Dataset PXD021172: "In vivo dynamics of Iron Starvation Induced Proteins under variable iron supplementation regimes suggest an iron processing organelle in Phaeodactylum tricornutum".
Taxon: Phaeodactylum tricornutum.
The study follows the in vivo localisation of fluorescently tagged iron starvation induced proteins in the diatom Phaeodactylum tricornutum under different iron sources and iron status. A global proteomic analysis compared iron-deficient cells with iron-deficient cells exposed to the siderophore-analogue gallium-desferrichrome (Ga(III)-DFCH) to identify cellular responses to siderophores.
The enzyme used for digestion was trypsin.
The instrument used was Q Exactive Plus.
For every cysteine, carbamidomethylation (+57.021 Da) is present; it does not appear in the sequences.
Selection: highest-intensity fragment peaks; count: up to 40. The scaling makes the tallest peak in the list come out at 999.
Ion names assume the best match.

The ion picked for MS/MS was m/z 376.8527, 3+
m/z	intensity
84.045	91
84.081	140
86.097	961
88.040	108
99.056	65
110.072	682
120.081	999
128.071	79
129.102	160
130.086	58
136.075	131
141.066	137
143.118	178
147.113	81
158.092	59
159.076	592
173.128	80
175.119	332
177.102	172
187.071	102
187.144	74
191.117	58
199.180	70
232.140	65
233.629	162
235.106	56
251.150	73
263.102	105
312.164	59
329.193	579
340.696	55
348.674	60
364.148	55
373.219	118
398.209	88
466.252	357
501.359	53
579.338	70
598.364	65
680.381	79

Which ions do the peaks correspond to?
y1 +R (175.119) | y2 +G (232.140) | y3 +P (329.193) | y4 +H (466.252) | y4++ (233.629) | y5 +L (579.338) | y6 +T (680.381) | y6++ (340.696) | y7++ +D (398.209) | b2 +DA (187.071) | y1-NH3 (158.092) | y3-NH3 (312.164) | a1 (88.040) | a2 (159.076) | int(FD-CO) (235.106) | int(LH) (251.150) | int(FD) (263.102) | int(FDT) (364.148) | immonium L/I (86.097) | immonium H (110.072) | immonium F (120.081)

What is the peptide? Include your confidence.
DAFDTLHPGR
Match confidence: 99%

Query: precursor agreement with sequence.
The error is +0.3 ppm, given a calculated m/z of 376.8526.

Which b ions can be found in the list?
b2.

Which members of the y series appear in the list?
y1, y2, y3, y4, y5, y6 and y7.